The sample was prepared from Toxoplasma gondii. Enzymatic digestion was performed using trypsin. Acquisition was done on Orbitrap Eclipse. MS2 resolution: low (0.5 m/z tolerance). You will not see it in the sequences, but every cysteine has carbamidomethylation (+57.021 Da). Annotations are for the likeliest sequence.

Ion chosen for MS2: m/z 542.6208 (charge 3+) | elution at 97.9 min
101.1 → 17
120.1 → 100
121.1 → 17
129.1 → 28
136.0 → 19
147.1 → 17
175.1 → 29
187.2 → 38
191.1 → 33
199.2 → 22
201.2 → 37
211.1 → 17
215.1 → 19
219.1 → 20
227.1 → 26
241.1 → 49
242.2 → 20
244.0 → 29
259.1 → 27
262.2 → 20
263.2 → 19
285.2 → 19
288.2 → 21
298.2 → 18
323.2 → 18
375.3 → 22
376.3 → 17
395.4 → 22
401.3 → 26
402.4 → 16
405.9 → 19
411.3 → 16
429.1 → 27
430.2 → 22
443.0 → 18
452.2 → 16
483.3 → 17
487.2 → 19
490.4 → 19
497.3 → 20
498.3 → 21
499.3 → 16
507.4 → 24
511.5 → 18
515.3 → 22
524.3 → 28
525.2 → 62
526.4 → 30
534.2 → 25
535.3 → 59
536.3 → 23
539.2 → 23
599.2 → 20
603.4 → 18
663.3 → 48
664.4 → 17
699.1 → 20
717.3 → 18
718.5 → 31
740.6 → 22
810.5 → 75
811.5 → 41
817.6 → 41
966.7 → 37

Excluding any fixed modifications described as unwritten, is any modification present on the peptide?
None to report.

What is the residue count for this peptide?
Residues: 14.

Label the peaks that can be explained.
y(1) +R at 175.1; y(2) +S at 262.2; y(3) +I at 375.3; y(4) +C at 535.3; y(5) +Q at 663.3; y(6) +F at 810.5; y(6)^2 at 405.9; y(8) +GV at 966.7; b(2) +AF at 219.1; a(2) at 191.1; imm(F) at 120.1; y(4) 13C at 536.3; y(5) 13C at 664.4; y(6) 13C at 811.5

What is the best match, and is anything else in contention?
AFSLIQGVFQCISR
Confidence: 99%